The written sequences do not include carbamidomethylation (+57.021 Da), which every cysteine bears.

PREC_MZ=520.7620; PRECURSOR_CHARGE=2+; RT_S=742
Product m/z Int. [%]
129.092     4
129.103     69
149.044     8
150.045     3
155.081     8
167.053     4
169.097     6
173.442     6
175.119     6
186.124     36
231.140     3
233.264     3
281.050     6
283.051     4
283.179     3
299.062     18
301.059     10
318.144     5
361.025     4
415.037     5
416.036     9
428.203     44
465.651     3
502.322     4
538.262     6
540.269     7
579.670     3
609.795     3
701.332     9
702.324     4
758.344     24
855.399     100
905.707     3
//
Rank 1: GKPGYFSER
Conf.: 0.99
Modified residues: none; Explained intensity: 57%; Cleavages seen: 5 of 8; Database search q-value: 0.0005; From protein: ATP-dependent RNA helicase DDX3Y (DDX3Y, O15523); Organism: Homo sapiens; Measured neutral mass: 1039.509 Da; Order taken from the database: G1-K2, F6-E8
What each peak is: 155.081 (int PG), 169.097 (b2-NH3), 175.119 (y1), 186.124 (b2), 283.179 (b3), 318.144 (int PGY), 428.203 (y7²⁺), 538.262 (y4), 701.332 (y5), 758.344 (y6), 855.399 (y7)

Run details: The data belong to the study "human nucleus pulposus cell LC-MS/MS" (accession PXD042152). The sample analysed here came from Homo sapiens. Recorded for this sample: material: nucleus pulposus cells; treatment: antibody immunoprecipitation; extract: co-immunoprecipitate, SDS-PAGE in-gel digest. Enzymatic digestion was performed using trypsin. Recorded with HCD fragmentation (instrument: Q Exactive).